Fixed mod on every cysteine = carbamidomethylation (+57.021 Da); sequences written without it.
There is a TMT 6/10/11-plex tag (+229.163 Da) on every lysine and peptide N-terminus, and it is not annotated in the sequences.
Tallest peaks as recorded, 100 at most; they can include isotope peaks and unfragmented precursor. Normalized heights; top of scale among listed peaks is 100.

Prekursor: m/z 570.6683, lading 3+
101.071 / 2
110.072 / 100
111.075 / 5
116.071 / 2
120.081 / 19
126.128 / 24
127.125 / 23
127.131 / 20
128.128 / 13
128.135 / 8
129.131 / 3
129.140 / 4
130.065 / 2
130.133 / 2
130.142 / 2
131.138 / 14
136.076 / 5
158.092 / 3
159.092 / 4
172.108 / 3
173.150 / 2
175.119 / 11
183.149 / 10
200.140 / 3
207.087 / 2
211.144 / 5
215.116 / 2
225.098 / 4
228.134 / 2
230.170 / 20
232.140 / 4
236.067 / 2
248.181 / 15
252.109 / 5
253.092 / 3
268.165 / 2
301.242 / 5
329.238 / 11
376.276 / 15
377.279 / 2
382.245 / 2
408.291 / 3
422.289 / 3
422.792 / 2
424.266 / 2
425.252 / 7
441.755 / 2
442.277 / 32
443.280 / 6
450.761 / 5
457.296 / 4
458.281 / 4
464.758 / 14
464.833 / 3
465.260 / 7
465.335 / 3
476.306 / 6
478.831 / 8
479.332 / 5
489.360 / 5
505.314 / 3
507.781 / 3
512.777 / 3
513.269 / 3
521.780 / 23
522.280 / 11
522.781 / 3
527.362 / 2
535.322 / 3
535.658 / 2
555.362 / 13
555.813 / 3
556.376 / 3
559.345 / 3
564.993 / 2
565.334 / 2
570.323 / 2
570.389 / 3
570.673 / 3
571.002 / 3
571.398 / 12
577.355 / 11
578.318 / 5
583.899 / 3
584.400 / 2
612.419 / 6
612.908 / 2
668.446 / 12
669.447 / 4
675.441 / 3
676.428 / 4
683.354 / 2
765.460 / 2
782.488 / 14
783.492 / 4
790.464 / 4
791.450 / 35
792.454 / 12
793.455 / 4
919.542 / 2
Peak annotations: y1 +R = 175.119 | y2 +G = 232.140 | y4 +PI = 442.277 | y5 +L = 555.362 | y6 +L = 668.446 | y7 +N = 782.488 | y8 +H = 919.542 | b1 +V = 329.238 | b2 +F = 476.306 | b3 +T = 577.355 | b4 +V = 676.428 | b5 +D = 791.450 | b6 2+ +H = 464.758 | b7 2+ +N = 521.780 | b8 2+ +L = 578.318 | y1-NH3 = 158.092 | y2-NH3 = 215.116 | y4-H2O = 424.266 | y4-NH3 = 425.252 | y7-NH3 = 765.460 | b3-H2O = 559.345 | b7-H2O 2+ = 512.777 | b7-NH3 2+ = 513.269 | a1 = 301.242 | p-NH3 3+ = 564.993 | int(LP-CO) = 183.149 | int(NL-CO) = 200.140 | int(LP) = 211.144 | int(DH-CO) = 225.098 | int(NL) = 228.134 | int(HN) = 252.109 | int(DH) = 253.092 | int(PIG) = 268.165 | H immonium = 110.072 | F immonium = 120.081 | intact tag = 230.170 | reporter ion = 126.128 | reporter ion = 127.125 | reporter ion = 127.131 | reporter ion = 128.128 | reporter ion = 128.135 | reporter ion = 129.131 | reporter ion = 129.140 | reporter ion = 130.133 | reporter ion = 130.142 | reporter ion = 131.138 | H immonium 13C = 111.075 | y4 13C = 443.280 | b6 2+ 13C = 465.260 | b7 2+ 13C = 522.280 | b7 2+ 13C2 = 522.781 | y6 13C = 669.447 | y7 13C = 783.492 | b5 13C = 792.454 | b5 13C2 = 793.455
Likeliest peptide: VFTVDHNLLPIGR
How sure: 0.99
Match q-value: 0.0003 | Protein: Complement C3 (C3, A0A8C0NYP3) | Protein positions: 198-210 | Taxon: Canis lupus | Precursor neutral mass: 1708.983 Da

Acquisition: Sample source (organism): Canis lupus familiaris. The study profiles cerebrospinal fluid proteins in dogs with intervertebral disc herniation and in healthy control dogs, to find disease-related proteins and pathways. Nine affected and six healthy dogs were labelled with TMT 10-plex across two multiplexed experiments, each including a pooled internal standard. Metabolomics was done separately. Conditions of this sample: material: cerebrospinal fluid; multiplexed groups: intervertebral disc herniation and healthy control, with pooled internal standard. Enzymatic digestion was performed using trypsin. Spectra were acquired on Q Exactive Plus.